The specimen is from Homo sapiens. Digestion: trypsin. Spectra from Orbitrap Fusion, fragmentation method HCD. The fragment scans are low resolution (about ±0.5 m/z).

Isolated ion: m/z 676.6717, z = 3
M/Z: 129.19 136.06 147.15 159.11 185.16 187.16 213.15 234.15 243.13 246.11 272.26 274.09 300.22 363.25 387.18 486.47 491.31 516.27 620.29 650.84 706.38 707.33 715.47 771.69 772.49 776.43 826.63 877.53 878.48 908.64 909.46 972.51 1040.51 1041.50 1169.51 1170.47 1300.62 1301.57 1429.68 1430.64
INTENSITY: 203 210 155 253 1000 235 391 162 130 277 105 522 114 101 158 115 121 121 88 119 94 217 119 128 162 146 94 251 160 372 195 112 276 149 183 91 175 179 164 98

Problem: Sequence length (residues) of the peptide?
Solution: A total of 17 residues.

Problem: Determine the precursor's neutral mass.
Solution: 2026.993 Da, the result of (m/z minus 1.00728) times 3.

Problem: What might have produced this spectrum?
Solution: {"IVSWLEMEYGLSEKESK": "99%"}

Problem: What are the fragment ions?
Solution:
147.15	y1
234.15	y2
363.25	y3
491.31	y4
246.11	y4²⁺
620.29	y5
707.33	y6
877.53	y8
1040.51	y9
1169.51	y10
1300.62	y11
650.84	y11²⁺
1429.68	y12
715.47	y12²⁺
771.69	y13²⁺
908.64	y15²⁺
213.15	b2
300.22	b3
129.19	y1-H2O
706.38	y12-H2O²⁺
185.16	a2
272.26	a3
136.06	immonium Y
159.11	immonium W
878.48	y8 M+1
1041.50	y9 M+1
1170.47	y10 M+1
1301.57	y11 M+1
1430.64	y12 M+1

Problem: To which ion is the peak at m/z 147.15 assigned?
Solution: m/z 147.15: y1, the last residue (K), charge 1+.